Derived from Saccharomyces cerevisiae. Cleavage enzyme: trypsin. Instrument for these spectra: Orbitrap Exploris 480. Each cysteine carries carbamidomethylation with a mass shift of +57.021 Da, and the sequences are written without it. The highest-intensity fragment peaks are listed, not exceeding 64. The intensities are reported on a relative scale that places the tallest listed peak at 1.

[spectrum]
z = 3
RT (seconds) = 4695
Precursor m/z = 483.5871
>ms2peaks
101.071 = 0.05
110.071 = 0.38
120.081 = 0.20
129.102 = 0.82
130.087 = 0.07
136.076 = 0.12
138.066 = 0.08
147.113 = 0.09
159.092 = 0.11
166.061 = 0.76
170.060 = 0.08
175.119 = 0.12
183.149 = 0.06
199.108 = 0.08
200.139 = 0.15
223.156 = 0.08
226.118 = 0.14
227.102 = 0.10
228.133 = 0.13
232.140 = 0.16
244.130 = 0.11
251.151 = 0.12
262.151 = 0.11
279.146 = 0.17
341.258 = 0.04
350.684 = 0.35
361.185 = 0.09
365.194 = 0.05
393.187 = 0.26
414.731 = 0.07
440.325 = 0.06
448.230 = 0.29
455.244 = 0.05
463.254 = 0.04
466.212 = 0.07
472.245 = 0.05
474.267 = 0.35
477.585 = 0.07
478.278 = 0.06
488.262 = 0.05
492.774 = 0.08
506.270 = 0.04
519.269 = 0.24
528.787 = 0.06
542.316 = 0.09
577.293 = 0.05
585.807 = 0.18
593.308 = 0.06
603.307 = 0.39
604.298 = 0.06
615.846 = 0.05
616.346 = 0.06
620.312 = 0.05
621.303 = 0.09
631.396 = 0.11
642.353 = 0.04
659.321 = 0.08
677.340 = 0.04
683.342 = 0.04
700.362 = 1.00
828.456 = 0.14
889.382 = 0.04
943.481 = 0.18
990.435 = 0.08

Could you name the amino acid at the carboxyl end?
Arginine, R.

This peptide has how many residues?
It contains 12 residues.

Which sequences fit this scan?
[Formyl]-HINIDKPELEGR (very likely, 90%)

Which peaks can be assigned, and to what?
175.12 y1
232.14 y2
361.19 y3
474.27 y4
603.31 y5
700.36 y6
350.68 y6++
828.46 y7
414.73 y7++
943.48 y8
472.25 y8++
528.79 y9++
585.81 y10++
642.35 y11++
166.06 b1
279.15 b2
393.19 b3
506.27 b4
621.30 b5
577.29 y10-NH3++
488.26 b4-H2O
138.07 a1
251.15 a2
365.19 a3
478.28 a4
477.59 prec-H2O+++
199.11 int(PE-CO)
200.14 int(IN-CO)
227.10 int(PE)
228.13 int(IN)
244.13 int(DK)
110.07 imm(H)

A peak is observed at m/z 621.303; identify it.
You are looking at b5 at m/z 621.303, which corresponds to the first 5 residues (HINID), charge 1+.